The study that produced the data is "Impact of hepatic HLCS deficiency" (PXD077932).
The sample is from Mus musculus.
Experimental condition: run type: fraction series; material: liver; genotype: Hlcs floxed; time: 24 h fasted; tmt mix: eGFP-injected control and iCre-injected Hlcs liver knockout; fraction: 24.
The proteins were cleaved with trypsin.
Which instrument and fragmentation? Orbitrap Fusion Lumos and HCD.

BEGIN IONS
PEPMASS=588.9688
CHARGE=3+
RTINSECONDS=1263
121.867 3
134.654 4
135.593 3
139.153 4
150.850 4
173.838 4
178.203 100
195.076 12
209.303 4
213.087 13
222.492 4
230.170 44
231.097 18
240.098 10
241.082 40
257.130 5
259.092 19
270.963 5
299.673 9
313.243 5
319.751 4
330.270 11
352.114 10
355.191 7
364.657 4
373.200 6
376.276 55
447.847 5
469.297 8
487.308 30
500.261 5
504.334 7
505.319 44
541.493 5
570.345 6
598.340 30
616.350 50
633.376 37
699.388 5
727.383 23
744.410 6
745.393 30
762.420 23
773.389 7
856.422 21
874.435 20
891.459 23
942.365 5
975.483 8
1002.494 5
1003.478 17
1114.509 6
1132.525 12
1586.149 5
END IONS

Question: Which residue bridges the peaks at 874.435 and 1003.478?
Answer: The spacing comes out at 129.043. That corresponds to glutamate (E), residue mass 129.043.

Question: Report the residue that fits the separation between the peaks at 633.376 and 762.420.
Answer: gap=129.044; residue=glutamate (E); residue mass=129.043

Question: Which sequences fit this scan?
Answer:
  EEK(+229.16)EEEEQEK(+229.16) (prob. 99%)

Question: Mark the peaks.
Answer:
m/z 230.17: whole tag
m/z 231.10: a2+
m/z 241.08: b2-H2O+
m/z 259.09: b2+
m/z 299.67: b3-H2O++
m/z 373.20: b4++
m/z 376.28: y1+
m/z 487.31: y2-H2O+
m/z 505.32: y2+
m/z 598.34: b3-H2O+
m/z 616.35: b3+
m/z 633.38: y3+
m/z 727.38: b4-H2O+
m/z 744.41: y4-H2O+
m/z 745.39: b4+
m/z 762.42: y4+
m/z 856.42: b5-H2O+
m/z 874.44: b5+
m/z 891.46: y5+
m/z 975.48: a6+
m/z 1002.49: y6-H2O+
m/z 1003.48: b6+
m/z 1114.51: b7-H2O+
m/z 1132.53: b7+

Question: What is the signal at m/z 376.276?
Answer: The ion at m/z 376.276 is y1+, corresponding to the last residue (K), charge 1+.

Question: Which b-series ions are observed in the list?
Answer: b2, b3, b4, b5, b6 and b7.

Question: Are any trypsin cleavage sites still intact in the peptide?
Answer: Cleavage was missed after K3, for a total of 1.